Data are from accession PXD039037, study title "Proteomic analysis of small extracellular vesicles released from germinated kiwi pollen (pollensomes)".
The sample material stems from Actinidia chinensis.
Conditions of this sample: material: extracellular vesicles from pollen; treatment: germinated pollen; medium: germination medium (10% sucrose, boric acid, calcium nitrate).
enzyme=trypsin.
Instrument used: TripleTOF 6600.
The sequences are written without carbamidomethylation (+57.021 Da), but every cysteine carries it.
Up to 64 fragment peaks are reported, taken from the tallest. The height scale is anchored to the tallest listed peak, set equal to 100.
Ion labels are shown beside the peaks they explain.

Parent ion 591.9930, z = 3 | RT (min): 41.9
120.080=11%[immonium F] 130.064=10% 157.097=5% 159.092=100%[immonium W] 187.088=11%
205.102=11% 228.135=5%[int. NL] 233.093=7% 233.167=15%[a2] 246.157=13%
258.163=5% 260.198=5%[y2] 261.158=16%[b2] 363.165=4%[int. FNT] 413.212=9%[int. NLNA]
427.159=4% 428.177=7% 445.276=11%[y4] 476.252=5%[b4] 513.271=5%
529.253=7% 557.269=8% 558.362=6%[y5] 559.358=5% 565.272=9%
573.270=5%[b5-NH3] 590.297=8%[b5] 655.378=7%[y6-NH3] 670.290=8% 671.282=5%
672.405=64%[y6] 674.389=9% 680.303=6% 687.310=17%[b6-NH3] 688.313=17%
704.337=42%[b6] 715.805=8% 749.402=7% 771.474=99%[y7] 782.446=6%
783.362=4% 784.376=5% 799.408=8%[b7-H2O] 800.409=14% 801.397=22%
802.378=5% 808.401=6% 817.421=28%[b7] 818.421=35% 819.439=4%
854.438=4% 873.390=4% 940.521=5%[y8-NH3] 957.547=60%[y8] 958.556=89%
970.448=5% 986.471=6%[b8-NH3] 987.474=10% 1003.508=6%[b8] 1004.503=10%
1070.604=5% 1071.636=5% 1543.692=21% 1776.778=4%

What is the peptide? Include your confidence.
* IFNTNNLWVNLNAIK (99%)

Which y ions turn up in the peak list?
y2, y4, y5, y6, y7 and y8.

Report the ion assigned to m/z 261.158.
Peak at m/z 261.158, assigned b2: the first 2 residues (IF), charge 1+.